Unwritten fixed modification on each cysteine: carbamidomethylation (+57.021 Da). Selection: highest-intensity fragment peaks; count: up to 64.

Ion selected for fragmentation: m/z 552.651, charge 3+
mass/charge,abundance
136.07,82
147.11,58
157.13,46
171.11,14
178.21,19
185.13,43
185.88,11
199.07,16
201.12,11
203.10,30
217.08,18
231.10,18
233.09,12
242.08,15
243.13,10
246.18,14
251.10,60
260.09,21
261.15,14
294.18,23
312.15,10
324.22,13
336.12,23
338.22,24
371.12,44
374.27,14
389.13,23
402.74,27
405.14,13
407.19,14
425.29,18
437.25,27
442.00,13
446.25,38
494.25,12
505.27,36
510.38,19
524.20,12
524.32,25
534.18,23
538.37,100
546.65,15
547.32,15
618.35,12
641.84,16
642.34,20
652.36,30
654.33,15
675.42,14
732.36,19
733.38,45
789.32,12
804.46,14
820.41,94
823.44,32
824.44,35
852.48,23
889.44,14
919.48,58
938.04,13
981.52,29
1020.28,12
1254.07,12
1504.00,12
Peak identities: y1+ +K = 147.11 | y2+ +V = 246.18 | y3+ +K = 374.27 | y5+ +YD = 652.36 | y7+ +SI = 852.48 | y8+ +E = 981.52 | b3+ +(ac)-RLI = 425.29 | b4+ +I = 538.37 | b5+ +H = 675.42 | b5++ = 338.22 | b6+ +E = 804.46 | b6++ = 402.74 | b7++ +S = 446.25 | b10++ +IYD = 641.84 | b7-H2O++ = 437.25 | a4+ = 510.38 | precursor-H2O+++ = 546.65 | int(YDK) = 407.19 | imm(Y) = 136.07 | b10++ isotope = 642.34
Putative IDs:
1. (ac)-RLIIHESIYDKVK - moderate

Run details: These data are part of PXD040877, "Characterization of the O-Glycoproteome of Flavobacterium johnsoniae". The sample was obtained from Flavobacterium johnsoniae UW101. Experimental condition: strain: UW101; material: soluble fraction; extract: SDS-PAGE gel bands, trypsin digest. Proteins were proteolysed with trypsin. Mass spectrometer used: Orbitrap Fusion Lumos.